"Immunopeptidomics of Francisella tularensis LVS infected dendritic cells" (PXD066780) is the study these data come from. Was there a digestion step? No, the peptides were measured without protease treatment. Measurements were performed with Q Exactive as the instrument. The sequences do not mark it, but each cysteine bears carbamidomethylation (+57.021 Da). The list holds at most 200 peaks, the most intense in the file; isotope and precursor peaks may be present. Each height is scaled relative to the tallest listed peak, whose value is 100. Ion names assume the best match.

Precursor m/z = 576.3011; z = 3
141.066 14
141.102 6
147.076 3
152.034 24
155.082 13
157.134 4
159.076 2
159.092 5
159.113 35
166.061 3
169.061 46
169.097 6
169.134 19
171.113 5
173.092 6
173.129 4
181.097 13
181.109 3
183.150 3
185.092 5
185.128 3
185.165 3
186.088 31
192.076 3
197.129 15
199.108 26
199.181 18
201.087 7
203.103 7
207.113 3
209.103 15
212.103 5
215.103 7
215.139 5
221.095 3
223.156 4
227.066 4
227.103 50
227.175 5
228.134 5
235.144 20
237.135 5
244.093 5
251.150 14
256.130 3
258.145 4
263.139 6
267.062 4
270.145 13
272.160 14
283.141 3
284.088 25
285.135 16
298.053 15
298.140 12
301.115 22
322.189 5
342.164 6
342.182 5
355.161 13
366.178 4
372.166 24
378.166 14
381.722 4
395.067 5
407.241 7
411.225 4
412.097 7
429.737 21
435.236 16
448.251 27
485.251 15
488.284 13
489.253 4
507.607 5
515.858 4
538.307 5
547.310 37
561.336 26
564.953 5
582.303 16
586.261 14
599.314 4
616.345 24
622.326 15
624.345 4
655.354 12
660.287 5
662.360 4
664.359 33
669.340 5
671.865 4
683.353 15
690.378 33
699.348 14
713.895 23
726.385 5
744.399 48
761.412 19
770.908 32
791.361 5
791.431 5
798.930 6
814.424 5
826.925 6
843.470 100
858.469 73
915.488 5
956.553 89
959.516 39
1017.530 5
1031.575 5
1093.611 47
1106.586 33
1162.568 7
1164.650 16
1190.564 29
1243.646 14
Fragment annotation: y4 488.284, y5 616.345, y6 744.399, y7 843.470, y8 956.553, y9 1093.611, y9^2 547.310, y10 1164.650, y11^2 664.359, y12^2 713.895, b2 186.088, b3 301.115, y2-H2O 201.087, y5-NH3 599.314, y6-H2O 726.385, y9-H2O^2 538.307, y11-H2O^2 655.354, y14-NH3^2 826.925, b2-NH3 169.061, b3-NH3 284.088, int AHL 322.189, int YAH 372.166, int DVY 378.166, int YAHL 485.251
Suggested sequence: GQDVYAHLVQQRLEA (secure, 99%)
PTMs: none | Chemical formula: C75H119N23O24 | Calculated mass: 1725.8798 Da | Precursor mass error: +0.9 ppm | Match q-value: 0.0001 | Protein: Antigen peptide transporter 2 (Tap2, P36371) | Observed mass: 1725.881 Da | Residues whose order the peaks leave open: G1-Q2, R12-A15